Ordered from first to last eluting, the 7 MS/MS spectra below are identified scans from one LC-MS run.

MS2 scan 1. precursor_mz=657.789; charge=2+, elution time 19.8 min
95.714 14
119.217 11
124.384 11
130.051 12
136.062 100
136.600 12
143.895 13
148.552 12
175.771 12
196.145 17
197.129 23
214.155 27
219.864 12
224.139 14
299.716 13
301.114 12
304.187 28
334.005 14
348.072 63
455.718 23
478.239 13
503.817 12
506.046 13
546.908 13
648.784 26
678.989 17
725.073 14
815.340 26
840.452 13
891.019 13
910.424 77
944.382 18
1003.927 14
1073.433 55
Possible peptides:
  QIEETDSSYDK (prob. 90%)
Precursor neutral mass: 1313.563 Da | Order not shown by the fragments: Q1-I2, T5-K11
Marked peaks: 214.155 a2 | 224.139 b2-H2O | 648.784 precursor-H2O^2 | 815.340 y7 | 944.382 y8 | 1073.433 y9

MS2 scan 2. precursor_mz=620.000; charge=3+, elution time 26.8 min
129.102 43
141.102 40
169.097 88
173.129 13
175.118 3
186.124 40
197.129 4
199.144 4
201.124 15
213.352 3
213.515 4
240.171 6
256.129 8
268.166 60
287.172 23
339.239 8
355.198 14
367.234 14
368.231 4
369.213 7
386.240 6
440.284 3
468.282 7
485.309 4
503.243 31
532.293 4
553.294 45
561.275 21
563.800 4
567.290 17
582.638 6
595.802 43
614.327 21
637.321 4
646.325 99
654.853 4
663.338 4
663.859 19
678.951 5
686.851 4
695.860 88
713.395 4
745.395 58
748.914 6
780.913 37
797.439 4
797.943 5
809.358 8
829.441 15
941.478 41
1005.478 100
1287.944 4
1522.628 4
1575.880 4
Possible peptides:
  ISPAVVTGKPVTM(ox)GGSQGR (prob. 99%)
Precursor neutral mass: 1856.978 Da | Order not shown by the fragments: I1-S2, P10-V11, T12-M13, G14-G18
Marked peaks: 141.102 internal PA-CO | 169.097 internal PA | 173.129 a2 | 175.118 y1 | 186.124 internal GK | 197.129 internal PV | 199.144 internal VV | 201.124 b2 | 256.129 internal SPA | 268.166 internal PAV | 287.172 internal TGK | 355.198 internal SPAV | 367.234 internal PAVV | 369.213 b4 | 386.240 internal VTGK | 440.284 a5 | 468.282 b5 | 503.243 y10^2 | 553.294 y17^3 | 561.275 y6 | 563.800 y12-CH4SO^2 | 567.290 y11^2 | 595.802 y12^2 | 614.327 precursor-NH3^3 | 637.321 y13-H2O^2 | 646.325 y13^2 | 663.859 y14-CH4SO^2 | 686.851 y14-H2O^2 | 695.860 y14^2 | 713.395 y15-CH4SO^2 | 745.395 y15^2 | 748.914 y16-CH4SO^2 | 780.913 y16^2 | 797.439 y17-CH4SO^2 | 797.943 y17-CH4SO^2 M+1 | 809.358 y8 | 829.441 y17^2 | 941.478 y10-CH4SO | 1005.478 y10

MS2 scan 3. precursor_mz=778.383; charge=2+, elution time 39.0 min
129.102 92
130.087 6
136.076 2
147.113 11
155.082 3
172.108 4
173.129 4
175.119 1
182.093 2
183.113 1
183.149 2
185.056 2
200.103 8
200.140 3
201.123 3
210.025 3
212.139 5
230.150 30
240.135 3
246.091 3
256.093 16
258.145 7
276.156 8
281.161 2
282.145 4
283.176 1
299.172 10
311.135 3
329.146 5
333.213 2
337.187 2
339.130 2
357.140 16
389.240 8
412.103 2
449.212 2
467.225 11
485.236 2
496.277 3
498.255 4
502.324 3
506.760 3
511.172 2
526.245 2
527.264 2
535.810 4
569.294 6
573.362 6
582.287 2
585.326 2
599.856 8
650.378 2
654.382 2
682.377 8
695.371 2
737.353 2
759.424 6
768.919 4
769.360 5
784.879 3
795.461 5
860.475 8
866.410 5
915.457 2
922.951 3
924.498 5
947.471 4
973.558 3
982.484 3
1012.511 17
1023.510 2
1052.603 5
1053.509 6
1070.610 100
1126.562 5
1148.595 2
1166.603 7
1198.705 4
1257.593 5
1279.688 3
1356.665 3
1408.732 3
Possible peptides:
  QAVMNPGNTFYSVK (prob. 99%)
Precursor neutral mass: 1554.751 Da | Order not shown by the fragments: Q1-A2, G7-F10, S12-V13
Marked peaks: 129.102 y1-H2O | 130.087 y1-NH3 | 136.076 imm Y | 147.113 y1 | 172.108 a2 | 182.093 b2-H2O | 200.103 b2 | 281.161 b3-H2O | 282.145 b3-NH3 | 299.172 b3 | 333.213 y3 | 496.277 y4 | 506.760 y9^2 | 526.245 b5-H2O | 915.457 y8 | 1012.511 y9 | 1126.562 y10 | 1257.593 y11 | 1356.665 y12

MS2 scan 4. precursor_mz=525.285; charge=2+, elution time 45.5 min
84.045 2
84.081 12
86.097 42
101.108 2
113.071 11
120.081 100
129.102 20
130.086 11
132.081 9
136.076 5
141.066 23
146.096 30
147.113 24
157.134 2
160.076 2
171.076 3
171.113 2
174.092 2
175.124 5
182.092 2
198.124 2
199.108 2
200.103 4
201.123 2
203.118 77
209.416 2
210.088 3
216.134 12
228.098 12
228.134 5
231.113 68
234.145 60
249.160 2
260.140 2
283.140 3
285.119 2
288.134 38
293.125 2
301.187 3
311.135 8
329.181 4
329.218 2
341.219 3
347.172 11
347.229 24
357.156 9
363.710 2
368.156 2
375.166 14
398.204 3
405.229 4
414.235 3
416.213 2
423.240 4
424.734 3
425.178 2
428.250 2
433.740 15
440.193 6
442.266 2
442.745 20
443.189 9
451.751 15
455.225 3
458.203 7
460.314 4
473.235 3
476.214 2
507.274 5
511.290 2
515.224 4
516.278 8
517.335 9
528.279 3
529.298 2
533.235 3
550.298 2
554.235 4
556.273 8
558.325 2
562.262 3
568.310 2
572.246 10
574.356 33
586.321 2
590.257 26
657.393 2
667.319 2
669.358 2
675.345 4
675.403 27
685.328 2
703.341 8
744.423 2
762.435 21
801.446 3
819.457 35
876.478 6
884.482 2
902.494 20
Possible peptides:
  QAVEAGFISK (prob. 95%)
Precursor neutral mass: 1048.555 Da | Order not shown by the fragments: Q1-A2, V3-G6
Marked peaks: 84.045 imm E-H2O | 84.081 imm K-NH3 | 86.097 imm L/I | 101.108 imm K | 120.081 imm F | 129.102 y1-H2O | 130.086 y1-NH3 | 147.113 y1 | 182.092 b2-H2O | 200.103 b2 | 216.134 y2-H2O | 234.145 y2 | 329.218 y3-H2O | 347.229 y3 | 516.278 precursor-H2O^2 | 528.279 a6 | 556.273 b6 | 675.345 a7 | 685.328 b7-H2O | 703.341 b7

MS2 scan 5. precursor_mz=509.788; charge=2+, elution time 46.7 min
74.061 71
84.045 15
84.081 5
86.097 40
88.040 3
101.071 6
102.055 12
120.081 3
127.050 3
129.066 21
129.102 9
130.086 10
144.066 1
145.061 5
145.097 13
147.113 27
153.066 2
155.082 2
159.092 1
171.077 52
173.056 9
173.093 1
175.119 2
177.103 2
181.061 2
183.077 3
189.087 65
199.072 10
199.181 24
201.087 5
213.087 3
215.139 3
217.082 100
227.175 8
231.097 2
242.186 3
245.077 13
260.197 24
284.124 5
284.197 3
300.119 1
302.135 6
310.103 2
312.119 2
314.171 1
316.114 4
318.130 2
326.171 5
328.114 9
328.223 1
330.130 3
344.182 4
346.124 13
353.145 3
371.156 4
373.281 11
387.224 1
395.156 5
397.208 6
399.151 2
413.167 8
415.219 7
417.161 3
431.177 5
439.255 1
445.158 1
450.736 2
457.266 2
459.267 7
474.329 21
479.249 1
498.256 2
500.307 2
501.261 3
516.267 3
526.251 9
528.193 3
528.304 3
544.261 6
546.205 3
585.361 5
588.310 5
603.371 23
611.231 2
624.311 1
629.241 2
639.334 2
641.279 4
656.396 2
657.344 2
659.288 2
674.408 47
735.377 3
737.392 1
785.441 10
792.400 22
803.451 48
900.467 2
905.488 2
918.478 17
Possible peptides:
  LLGFEGLNR (prob. 90%)
Precursor neutral mass: 1017.561 Da | Order not shown by the fragments: G6-N8
Marked peaks: 84.045 imm E-H2O | 86.097 imm L/I | 102.055 imm E | 120.081 imm F | 175.119 y1 | 199.181 a2 | 227.175 b2 | 284.197 b3 | 459.267 y4 | 588.310 y5 | 735.377 y6 | 792.400 y7 | 905.488 y8

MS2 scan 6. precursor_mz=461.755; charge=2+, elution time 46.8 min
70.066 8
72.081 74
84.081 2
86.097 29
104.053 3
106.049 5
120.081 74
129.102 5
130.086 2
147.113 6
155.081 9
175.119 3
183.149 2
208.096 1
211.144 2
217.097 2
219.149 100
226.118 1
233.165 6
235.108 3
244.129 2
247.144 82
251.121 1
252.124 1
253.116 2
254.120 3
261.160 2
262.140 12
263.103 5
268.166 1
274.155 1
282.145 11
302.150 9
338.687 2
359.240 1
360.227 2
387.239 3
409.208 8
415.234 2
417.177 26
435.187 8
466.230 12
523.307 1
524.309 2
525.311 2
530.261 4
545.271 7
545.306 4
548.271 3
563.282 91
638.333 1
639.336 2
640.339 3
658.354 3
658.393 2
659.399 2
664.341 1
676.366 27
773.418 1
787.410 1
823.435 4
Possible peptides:
  VFLPGFDK (prob. 99%)
Precursor neutral mass: 921.495 Da | Order not shown by the fragments: none
Marked peaks: 70.066 imm P | 72.081 imm V | 84.081 imm K-NH3 | 86.097 imm L/I | 120.081 imm F | 129.102 y1-H2O | 130.086 y1-NH3 | 147.113 y1 | 155.081 internal PG | 183.149 internal LP-CO | 211.144 internal LP | 219.149 a2 | 233.165 internal FL-CO | 235.108 internal FD-CO | 244.129 y2-H2O | 247.144 b2 | 261.160 internal FL | 262.140 y2 | 263.103 internal FD | 268.166 internal LPG | 282.145 y5^2 | 302.150 internal PGF | 338.687 y6^2 | 360.227 b3 | 409.208 y3 | 415.234 internal FLPG | 417.177 internal PGFD | 466.230 y4 | 545.271 y5-H2O | 563.282 y5 | 658.354 y6-H2O | 676.366 y6 | 823.435 y7

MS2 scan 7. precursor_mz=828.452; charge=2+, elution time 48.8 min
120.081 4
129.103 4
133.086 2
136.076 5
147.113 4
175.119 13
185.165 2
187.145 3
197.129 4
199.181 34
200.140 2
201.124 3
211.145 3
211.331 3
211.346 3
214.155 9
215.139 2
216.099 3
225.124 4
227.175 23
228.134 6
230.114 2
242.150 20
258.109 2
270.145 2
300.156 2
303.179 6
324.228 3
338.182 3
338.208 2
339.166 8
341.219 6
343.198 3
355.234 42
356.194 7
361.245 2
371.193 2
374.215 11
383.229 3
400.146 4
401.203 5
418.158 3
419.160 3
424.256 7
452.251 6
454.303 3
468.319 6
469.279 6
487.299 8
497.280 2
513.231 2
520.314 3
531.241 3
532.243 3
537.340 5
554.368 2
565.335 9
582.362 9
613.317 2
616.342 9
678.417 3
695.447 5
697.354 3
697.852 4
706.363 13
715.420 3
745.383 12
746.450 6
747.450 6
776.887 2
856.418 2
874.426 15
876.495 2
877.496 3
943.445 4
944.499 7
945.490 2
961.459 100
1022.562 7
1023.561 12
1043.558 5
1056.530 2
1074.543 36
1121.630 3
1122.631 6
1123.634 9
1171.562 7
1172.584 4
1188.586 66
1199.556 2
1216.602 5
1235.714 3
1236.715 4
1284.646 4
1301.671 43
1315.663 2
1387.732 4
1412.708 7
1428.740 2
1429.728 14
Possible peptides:
  LLQLNISEEELAQR (prob. 99%)
Precursor neutral mass: 1654.889 Da | Order not shown by the fragments: none
Marked peaks: 175.119 y1 | 199.181 a2 | 200.140 internal LN-CO | 201.124 internal IS | 214.155 internal LQ-CO | 227.175 b2 | 228.134 internal LN | 242.150 internal LQ | 303.179 y2 | 338.208 b3-NH3 | 341.219 internal LNI | 355.234 b3 | 356.194 internal QLN | 374.215 y3 | 468.319 b4 | 469.279 internal LQLN | 487.299 y4 | 554.368 a5 | 565.335 b5-NH3 | 582.362 b5 | 616.342 y5 | 678.417 b6-NH3 | 695.447 b6 | 706.363 y12-H2O^2 | 745.383 y6 | 856.418 y7-H2O | 874.426 y7 | 943.445 y8-H2O | 961.459 y8 | 1056.530 y9-H2O | 1074.543 y9 | 1171.562 y10-NH3 | 1188.586 y10 | 1284.646 y11-NH3 | 1301.671 y11 | 1412.708 y12-NH3 | 1429.728 y12

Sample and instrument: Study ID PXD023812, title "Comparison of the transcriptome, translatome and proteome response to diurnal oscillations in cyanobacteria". Derived from Synechocystis sp. PCC 6803 substr. GT-I. The sample: strain: PCC 6803 substrain GT-I; material: cells; medium: BG-11; setting: turbidostat photobioreactor, artificial day-night light regime, 7% CO2. The digest was prepared with trypsin. Recorded with HCD fragmentation (instrument: Q Exactive HF).